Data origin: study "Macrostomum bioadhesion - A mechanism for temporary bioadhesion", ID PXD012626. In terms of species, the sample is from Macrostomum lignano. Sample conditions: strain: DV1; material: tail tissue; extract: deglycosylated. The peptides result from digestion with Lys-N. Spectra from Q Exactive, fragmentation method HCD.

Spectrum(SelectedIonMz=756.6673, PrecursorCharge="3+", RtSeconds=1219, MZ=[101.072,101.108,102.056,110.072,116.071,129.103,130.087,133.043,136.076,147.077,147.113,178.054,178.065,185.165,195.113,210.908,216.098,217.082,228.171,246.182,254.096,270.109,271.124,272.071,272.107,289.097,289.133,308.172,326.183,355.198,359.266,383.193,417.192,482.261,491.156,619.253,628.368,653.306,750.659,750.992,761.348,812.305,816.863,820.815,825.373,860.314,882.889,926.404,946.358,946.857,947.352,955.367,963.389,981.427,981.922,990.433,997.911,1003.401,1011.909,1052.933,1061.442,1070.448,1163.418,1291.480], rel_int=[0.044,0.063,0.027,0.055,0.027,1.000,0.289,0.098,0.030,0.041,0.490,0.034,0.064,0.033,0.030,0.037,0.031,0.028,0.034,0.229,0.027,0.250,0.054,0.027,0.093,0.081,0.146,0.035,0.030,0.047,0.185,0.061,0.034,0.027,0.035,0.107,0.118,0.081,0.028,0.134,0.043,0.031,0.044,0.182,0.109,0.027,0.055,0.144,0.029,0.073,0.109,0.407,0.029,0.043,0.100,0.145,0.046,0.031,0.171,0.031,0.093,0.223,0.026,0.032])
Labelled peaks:
147.113,y1
246.182,y2
359.266,y3
628.368,y6
653.306,y12++
761.348,y14++
825.373,y15++
882.889,y16++
926.404,y17++
990.433,y18++
1070.448,y19++
289.133,b2
417.192,b3
619.253,b5
963.389,b8
820.815,b14++
955.367,b17++
1011.909,b18++
1061.442,b19++
129.103,y1-H2O
130.087,y1-NH3
228.171,y2-H2O
816.863,y15-NH3++
981.427,y18-H2O++
981.922,y18-NH3++
271.124,b2-H2O
272.107,b2-NH3
946.358,b8-NH3
812.305,b14-NH3++
946.857,b17-NH3++
1003.401,b18-NH3++
1052.933,b19-NH3++
101.108,a1
750.659,parent-H2O+++
750.992,parent-NH3+++
216.098,int QS
217.082,int SE
270.109,int PGD
289.097,int C[Carbamidomethyl]Q
383.193,int PGDL
482.261,int PGDLV
491.156,int C[Carbamidomethyl]QSN[Deamidated]
101.072,imm. Q
102.056,imm. E
133.043,imm. C(cam)
947.352,b17-NH3++ iso1
Suggested sequence: KC[Carbamidomethyl]QSN[Deamidated]QSESGRC[Carbamidomethyl]GC[Carbamidomethyl]PGDLVK [0.99]
Mods: carbamidomethylation on C2, deamidation on N5, carbamidomethylation on C12 and carbamidomethylation on C14
Explained intensity: 90%
Order not shown by the fragments: S7-E8, S9-C14, P15-D17